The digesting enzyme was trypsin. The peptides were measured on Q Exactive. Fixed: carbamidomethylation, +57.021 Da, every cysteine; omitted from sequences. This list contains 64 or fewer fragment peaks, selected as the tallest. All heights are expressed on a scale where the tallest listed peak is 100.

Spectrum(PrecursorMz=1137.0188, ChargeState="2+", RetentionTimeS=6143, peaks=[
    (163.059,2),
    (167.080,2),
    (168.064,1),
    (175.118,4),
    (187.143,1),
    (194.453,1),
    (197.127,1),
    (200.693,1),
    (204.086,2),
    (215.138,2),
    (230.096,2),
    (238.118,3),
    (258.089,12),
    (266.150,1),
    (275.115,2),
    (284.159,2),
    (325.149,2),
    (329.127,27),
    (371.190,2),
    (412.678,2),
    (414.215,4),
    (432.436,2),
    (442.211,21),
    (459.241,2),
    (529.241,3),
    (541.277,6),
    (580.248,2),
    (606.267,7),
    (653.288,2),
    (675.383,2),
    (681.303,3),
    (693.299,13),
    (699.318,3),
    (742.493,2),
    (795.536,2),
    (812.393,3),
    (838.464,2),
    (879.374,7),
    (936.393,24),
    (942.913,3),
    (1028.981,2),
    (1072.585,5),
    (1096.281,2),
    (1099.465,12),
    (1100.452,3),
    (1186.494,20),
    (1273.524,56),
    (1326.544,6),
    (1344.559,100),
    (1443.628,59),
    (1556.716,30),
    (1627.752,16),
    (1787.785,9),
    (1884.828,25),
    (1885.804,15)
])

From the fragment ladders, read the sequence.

The neutral mass is 2272.023 Da for the 2+ precursor at m/z 1137.0188.

y-ion ladder, read starting at the C-terminus, from H2O plus a proton (19.018):
y1 175.118: +156.100 = R
y? 606.267: +431.149 = an unassigned stretch
y? 693.299: +87.032 = S
y? 879.374: +186.075 = W
y? 936.393: +57.019 = G
y? 1099.465: +163.072 = Y
y? 1186.494: +87.029 = S
y? 1273.524: +87.030 = S
y? 1344.559: +71.035 = A
y? 1443.628: +99.069 = V
y? 1556.716: +113.088 = L/I
y? 1627.752: +71.036 = A
y? 1787.785: +160.033 = C(+57.02)
y? 1884.828: +97.043 = P
Last y -> MH+ (whole peptide): 388.20 = an unassigned stretch

The steps fix [388.20]PCALVASSYGWS[431.149]R, where a mass stands for residues that they leave open. L is written for L/I.

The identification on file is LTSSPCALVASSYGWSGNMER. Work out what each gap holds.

388.20 Da is LTSS, whose residues add up to 388.196.
431.149 Da is GNME, whose residues add up to 431.147.
Its calculated mass is 2272.025 Da, and the precursor gives 2272.023.

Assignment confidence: firm, 99%
Matched peaks: y1 (175.12); a2 (187.14); b2-H2O (197.13); b2 (215.14); int(PC-CO) (230.10); int(PC) (258.09); b3-H2O (284.16); int(PCA) (329.13); b4-H2O (371.19); int(PCAL) (442.21); int(PCALV) (541.28); y5 (606.27); y6 (693.30); b7-H2O (699.32); b8-H2O (812.39); y7 (879.37); y8 (936.39); y17^2 (942.91); y9 (1099.47); y10 (1186.49); y11 (1273.52); y12-H2O (1326.54); y12 (1344.56); y13 (1443.63); y14 (1556.72); y15 (1627.75); y16 (1787.79); y17 (1884.83)